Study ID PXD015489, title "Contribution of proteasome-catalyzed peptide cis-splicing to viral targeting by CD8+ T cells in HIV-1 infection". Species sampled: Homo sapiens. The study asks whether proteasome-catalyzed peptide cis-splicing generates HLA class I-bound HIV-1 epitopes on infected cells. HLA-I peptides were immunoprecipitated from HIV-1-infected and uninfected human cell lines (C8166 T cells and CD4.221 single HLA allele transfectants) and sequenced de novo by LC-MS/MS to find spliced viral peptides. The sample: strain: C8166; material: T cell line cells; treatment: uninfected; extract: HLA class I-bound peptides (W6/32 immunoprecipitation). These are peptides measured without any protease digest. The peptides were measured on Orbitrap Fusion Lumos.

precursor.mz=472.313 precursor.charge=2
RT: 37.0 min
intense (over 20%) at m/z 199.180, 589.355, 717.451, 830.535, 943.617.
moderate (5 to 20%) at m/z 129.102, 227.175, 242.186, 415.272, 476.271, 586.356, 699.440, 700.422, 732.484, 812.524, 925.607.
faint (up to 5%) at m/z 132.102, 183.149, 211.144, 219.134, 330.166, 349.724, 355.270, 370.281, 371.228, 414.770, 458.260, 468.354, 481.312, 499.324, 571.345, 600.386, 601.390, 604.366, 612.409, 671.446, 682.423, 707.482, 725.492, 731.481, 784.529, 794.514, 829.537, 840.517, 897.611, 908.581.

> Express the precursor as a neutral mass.
942.611 Da, where the mass equals 2 times (m/z − 1.00728).

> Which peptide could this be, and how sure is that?
LLKIKESL
Confidence in the match: 0.99

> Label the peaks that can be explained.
{"y_1": 132.102, "a_2": 199.180, "y_2": 219.134, "b_2": 227.175, "internal LK": 242.186, "y_3-H2O": 330.166, "b_3": 355.270, "internal KIK": 370.281, "internal IKE": 371.228, "y_4-H2O": 458.260, "b_4": 468.354, "y_4": 476.271, "internal KIKE": 499.324, "y_5-H2O": 571.345, "y_5": 589.355, "y_6-H2O": 699.440, "y_6-NH3": 700.422, "b_6-H2O": 707.482, "y_6": 717.451, "b_6": 725.492, "a_7": 784.529, "b_7-H2O": 794.514, "b_7": 812.524, "y_7": 830.535, "prec": 943.617}

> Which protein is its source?
Tumor protein 63 (TP63, Q9H3D4), residues 414 to 421.

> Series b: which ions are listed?
b2, b3, b4, b6 and b7.

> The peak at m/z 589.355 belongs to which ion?
Identity of m/z 589.355: y_5 - the last 5 residues (IKESL), charge 1+.